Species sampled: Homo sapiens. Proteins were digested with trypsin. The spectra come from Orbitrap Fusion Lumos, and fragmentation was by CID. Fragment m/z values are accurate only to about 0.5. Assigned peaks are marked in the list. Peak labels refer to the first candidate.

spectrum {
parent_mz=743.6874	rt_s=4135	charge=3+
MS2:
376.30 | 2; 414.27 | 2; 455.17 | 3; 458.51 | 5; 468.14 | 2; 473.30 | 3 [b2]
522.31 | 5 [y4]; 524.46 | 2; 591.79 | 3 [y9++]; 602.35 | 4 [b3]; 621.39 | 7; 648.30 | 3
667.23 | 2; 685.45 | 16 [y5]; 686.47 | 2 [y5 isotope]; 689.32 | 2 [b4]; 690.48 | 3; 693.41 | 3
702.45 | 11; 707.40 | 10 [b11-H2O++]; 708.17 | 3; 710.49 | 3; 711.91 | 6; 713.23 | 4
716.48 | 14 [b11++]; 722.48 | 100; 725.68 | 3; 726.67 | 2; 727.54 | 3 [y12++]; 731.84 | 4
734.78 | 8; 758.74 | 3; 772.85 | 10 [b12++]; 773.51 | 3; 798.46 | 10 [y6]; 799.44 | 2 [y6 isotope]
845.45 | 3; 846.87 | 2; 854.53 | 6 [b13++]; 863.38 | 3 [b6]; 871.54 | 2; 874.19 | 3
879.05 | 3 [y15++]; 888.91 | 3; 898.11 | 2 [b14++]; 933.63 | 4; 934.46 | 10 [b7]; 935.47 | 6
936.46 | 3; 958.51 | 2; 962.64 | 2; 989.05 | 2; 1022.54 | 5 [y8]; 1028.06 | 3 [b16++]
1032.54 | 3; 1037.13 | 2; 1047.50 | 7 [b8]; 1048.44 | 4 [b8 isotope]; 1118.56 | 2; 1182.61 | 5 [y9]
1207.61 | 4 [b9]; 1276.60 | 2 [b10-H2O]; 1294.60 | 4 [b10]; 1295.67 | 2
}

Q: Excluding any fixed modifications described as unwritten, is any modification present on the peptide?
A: Yes, report a TMT 6/10/11-plex tag on the N-terminus, carbamidomethylation on C9 and oxidation on M15.

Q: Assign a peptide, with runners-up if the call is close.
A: [TMT6plex]-QDESSSALC[Carbamidomethyl]SHLYSM[Oxidation]IR
ID confidence: high, 99%

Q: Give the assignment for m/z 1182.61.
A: Peak m/z 1182.61 -> y9: the last 9 residues (CSHLYSMIR), charge 1+.